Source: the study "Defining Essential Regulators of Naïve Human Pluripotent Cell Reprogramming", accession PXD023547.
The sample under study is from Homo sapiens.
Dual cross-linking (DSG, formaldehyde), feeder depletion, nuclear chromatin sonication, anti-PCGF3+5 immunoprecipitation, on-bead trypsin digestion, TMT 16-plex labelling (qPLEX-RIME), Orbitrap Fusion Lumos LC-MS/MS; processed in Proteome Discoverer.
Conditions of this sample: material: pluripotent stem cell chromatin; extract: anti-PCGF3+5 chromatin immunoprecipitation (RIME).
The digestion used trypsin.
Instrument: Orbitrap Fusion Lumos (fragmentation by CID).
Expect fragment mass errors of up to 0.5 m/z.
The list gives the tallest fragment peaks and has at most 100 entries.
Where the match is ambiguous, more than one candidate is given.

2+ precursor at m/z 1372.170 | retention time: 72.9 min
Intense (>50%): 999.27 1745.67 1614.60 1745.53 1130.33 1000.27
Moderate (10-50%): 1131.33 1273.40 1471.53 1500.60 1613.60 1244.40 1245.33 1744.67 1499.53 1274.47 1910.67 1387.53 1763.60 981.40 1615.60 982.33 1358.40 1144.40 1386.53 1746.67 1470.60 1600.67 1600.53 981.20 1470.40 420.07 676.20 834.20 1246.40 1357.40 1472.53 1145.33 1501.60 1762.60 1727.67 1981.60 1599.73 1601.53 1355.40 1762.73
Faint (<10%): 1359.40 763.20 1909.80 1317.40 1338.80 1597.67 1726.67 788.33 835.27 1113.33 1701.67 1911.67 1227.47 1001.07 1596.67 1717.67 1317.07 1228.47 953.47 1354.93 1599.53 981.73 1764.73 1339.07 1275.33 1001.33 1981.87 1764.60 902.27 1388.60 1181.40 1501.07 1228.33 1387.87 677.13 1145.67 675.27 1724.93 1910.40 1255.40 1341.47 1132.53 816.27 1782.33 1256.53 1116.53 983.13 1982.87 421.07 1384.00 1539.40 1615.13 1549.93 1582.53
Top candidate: (+304.21)-DQQSAFYEILNMPNLNEEQR
Match probability: 99%
PTMs: a TMTpro tag on the N-terminus | Elemental formula: C112[13C]7H184N30[15N]2O40S | Calculated mass: 2742.3244 Da | Matched intensity: 55% | Backbone bonds with an ion: 14 of 19 | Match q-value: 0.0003 | Source protein: Immunoglobulin G-binding protein A (spa, P38507) | Protein positions: 103-122 | Species: Staphylococcus aureus | Precursor neutral mass: 2742.325 Da
Fragment ions: 675.27 y5, 788.33 y6, 902.27 y7, 999.27 y8, 1130.33 y9, 1244.40 y10, 1357.40 y11, 1470.60 y12, 1599.73 y13, 1762.60 y14, 1909.80 y15, 420.07 b1, 676.20 b3, 763.20 b4, 834.20 b5, 981.40 b6, 1144.40 b7, 1273.40 b8, 1386.53 b9, 1499.53 b10, 1613.60 b11, 1744.67 b12, 1113.33 y9-NH3, 1227.47 y10-NH3, 1582.53 y13-NH3, 1745.67 y14-NH3, 816.27 b5-H2O, 1255.40 b8-H2O, 1596.67 b11-NH3, 1726.67 b12-H2O, 1727.67 b12-NH3, 953.47 a6, 1116.53 a7, 421.07 b1 isotope, 677.13 b3 isotope, 835.27 b5 isotope, 1000.27 y8 isotope, 1131.33 y9 isotope, 1145.33 b7 isotope, 1228.33 y10-NH3 isotope, 1245.33 y10 isotope, 1274.47 b8 isotope, 1597.67 b11-NH3 isotope, 1746.67 y14-NH3 isotope